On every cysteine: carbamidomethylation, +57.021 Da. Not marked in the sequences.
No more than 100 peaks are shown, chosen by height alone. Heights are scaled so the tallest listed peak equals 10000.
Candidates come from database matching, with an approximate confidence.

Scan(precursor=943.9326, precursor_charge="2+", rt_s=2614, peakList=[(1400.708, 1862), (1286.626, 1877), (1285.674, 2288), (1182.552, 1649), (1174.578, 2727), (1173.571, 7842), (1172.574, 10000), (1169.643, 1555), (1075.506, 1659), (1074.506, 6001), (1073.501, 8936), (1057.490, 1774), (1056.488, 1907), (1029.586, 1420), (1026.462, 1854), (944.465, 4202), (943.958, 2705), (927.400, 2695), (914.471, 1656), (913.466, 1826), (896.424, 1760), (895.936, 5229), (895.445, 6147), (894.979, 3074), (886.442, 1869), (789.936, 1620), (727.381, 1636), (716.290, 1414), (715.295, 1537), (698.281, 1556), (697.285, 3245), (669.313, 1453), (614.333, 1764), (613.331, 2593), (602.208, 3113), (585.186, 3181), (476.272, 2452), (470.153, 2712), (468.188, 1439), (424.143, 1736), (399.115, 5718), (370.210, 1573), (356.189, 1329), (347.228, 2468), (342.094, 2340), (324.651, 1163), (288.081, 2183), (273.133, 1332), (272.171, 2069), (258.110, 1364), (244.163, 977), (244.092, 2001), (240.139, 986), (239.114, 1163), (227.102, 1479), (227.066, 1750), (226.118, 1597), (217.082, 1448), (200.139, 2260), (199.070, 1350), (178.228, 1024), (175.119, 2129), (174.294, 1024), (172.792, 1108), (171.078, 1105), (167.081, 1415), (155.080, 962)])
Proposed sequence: EDDGANIVCSVNHESLK [99%]
Error: +1.6 ppm
Share of listed intensity explained: 55%
Cleavages seen: 8 of 16
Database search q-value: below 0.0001
From protein: Cell adhesion molecule 3 (Cadm3, Q99N28)
Protein's organism: Mus musculus
Measured neutral mass: 1885.851 Da
Peak assignments: 347.228 is y3, 476.272 is y4, 613.331 is y5, 727.381 is y6, 913.466 is y8, 1073.501 is y9, 1172.574 is y10, 1285.674 is y11, 602.208 is b6, 715.295 is b7, 1056.488 is y9-NH3, 227.066 is b2-H2O, 342.094 is b3-H2O, 399.115 is b4-H2O, 470.153 is b5-H2O, 585.186 is b6-NH3, 697.285 is b7-H2O, 217.082 is a2, 244.092 is int. DGA, 288.081 is int. DDG, 468.188 is int. NHES, 614.333 is y5 iso1, 914.471 is y8 iso1, 1057.490 is y9-NH3 iso1, 1074.506 is y9 iso1, 1075.506 is y9 iso2, 1173.571 is y10 iso1, 1174.578 is y10 iso2

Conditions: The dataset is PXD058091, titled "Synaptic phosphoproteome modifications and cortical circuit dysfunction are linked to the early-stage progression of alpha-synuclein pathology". Organism(s): Mus musculus. Sample details: strain: C57; material: sensorimotor cortex homogenate; treatment: alpha-synuclein preformed fibrils; time: 3 months post-injection; extract: phosphopeptide enrichment (PolyMAC). Enzyme: trypsin. Precursors were fragmented using HCD; instrument: Orbitrap Fusion Lumos.